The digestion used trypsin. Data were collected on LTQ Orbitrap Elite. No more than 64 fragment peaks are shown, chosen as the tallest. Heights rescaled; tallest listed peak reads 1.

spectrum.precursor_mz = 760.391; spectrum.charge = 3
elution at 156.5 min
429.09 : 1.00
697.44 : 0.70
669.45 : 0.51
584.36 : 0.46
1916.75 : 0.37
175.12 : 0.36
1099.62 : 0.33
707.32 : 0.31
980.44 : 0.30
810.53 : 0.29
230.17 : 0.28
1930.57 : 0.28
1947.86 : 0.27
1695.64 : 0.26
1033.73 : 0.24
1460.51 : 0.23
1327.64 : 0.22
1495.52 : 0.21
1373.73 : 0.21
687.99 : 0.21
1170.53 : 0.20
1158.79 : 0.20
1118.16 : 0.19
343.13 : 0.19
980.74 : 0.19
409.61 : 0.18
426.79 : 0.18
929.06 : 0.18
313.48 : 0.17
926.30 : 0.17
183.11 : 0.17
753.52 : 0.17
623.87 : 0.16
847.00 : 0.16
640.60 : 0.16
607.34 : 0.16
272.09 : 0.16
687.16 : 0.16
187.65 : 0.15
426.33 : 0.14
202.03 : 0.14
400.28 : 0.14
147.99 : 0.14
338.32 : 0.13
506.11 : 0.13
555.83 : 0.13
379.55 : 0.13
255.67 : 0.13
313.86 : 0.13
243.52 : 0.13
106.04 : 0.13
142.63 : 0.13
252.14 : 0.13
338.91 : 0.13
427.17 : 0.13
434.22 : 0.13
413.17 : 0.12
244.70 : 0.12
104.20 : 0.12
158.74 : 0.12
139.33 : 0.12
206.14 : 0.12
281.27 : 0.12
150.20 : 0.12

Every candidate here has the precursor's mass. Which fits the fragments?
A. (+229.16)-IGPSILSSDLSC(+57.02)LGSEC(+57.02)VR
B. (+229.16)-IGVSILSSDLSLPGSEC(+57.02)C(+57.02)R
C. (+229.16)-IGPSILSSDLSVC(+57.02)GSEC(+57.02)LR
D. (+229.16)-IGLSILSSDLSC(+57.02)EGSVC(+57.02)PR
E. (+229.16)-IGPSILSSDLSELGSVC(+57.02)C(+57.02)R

A. The matched b and y ions number 9 for A, 2 for B, 7 for C, 2 for D and 7 for E.

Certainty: confident, 99%
Matched peaks: 175.12 is y1; 230.17 is whole tag; 400.28 is b2; 434.22 is y3; 584.36 is b4; 669.45 is a5; 697.44 is b5; 707.32 is y6; 810.53 is b6; 980.44 is y8; 1099.62 is b9